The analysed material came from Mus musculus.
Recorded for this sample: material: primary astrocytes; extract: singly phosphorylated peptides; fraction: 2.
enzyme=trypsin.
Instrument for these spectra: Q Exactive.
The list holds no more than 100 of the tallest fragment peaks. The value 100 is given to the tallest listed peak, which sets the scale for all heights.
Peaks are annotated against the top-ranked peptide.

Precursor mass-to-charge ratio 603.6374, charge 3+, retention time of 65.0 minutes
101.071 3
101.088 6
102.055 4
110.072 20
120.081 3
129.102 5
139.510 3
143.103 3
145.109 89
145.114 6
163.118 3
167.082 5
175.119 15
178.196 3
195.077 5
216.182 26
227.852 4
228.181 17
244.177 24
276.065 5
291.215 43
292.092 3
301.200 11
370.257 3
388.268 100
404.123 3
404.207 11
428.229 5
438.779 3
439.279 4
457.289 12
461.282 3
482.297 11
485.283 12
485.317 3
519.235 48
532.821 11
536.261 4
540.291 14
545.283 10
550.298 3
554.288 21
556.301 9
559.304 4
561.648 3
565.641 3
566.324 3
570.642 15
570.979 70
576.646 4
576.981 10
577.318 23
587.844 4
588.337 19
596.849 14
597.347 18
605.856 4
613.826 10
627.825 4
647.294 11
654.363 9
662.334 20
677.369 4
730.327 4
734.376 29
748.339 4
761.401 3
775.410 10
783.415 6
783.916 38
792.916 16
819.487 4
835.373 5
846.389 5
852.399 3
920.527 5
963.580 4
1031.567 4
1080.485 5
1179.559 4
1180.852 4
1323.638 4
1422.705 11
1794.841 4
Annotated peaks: 101.07 = immonium Q | 120.08 = immonium F | 145.11 = cleaved tag | 216.18 = a1 | 244.18 = b1 | 276.07 = int C(cam)D | 291.22 = y1 | 370.26 = y2-H2O | 388.27 = y2 | 404.12 = int C(cam)DQ | 404.21 = b2 | 438.78 = y5-H3PO4++ | 457.29 = y3-H3PO4 | 461.28 = int TSK(itraq4) | 482.30 = y6-H3PO4++ | 519.24 = b3 | 532.82 = y7-H3PO4++ | 545.28 = b7-H2O++ | 554.29 = b7++ | 570.98 = p-H3PO4+++ | 596.85 = y8-H3PO4++ | 597.35 = y8-H3PO4++ M+1 | 627.83 = b8++ | 647.29 = b4 | 654.36 = y9-H3PO4++ | 662.33 = b9-H3PO4++ | 730.33 = b5-H2O | 734.38 = y10-H3PO4++ | 748.34 = b5 | 835.37 = b6 | 963.58 = y6-H3PO4
Shortlist:
  (itraq4)-VC(cam)DQTSK(itraq4)FS(ph)PK(itraq4) - 99%
Molecular formula: C67[13C]9H126N18[15N]3O25PS; Monoisotopic mass: 1807.8905 Da; Mass error: -0.1 ppm; Matched intensity: 61%; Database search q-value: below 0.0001; Protein match: Transcriptional regulator ATRX (Atrx, Q61687); Protein's organism: Mus musculus; Neutral mass: 1807.890 Da